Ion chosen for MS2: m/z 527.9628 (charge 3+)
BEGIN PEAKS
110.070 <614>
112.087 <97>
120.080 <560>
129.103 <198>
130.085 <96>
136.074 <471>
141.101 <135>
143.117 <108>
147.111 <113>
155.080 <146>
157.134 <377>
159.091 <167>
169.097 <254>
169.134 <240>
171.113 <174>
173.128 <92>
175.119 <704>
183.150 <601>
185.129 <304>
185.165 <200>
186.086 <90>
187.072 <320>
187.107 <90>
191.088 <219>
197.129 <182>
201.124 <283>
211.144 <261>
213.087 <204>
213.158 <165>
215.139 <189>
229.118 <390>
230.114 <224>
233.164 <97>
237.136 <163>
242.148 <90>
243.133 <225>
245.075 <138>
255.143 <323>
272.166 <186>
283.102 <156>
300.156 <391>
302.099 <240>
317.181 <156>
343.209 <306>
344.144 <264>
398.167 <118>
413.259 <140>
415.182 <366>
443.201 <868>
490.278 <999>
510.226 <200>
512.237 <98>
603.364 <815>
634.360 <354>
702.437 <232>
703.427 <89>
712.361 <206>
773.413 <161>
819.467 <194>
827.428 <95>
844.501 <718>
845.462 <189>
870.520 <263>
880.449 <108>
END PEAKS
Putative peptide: ALQGNLDPAVLFAPR - 99%
Molecular formula: C72H116N20O20; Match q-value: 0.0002; Taxon: Streptomyces rimosus; Precursor neutral mass: 1580.867 Da; Order not shown by the fragments: A1-L2, Q3-D7, P8-A9
Marked peaks: 112.09 imm(R-NH3), 120.08 imm(F), 157.13 a2, 175.12 y1, 185.13 b2, 255.14 y2-NH3, 272.17 y2, 343.21 y3, 490.28 y4, 603.36 y5, 702.44 y6, 712.36 b7, 870.52 y8, 880.45 b9

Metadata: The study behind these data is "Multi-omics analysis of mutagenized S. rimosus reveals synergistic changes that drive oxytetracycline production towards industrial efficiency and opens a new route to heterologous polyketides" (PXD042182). The sample was obtained from Streptomyces rimosus subsp. rimosus. Recorded for this sample: material: cells. Digestion of the proteins employed trypsin. Instrument | Q Exactive HF. Peaks come from MaxQuant's processed lists, in which most multiply charged fragments are given as 1+.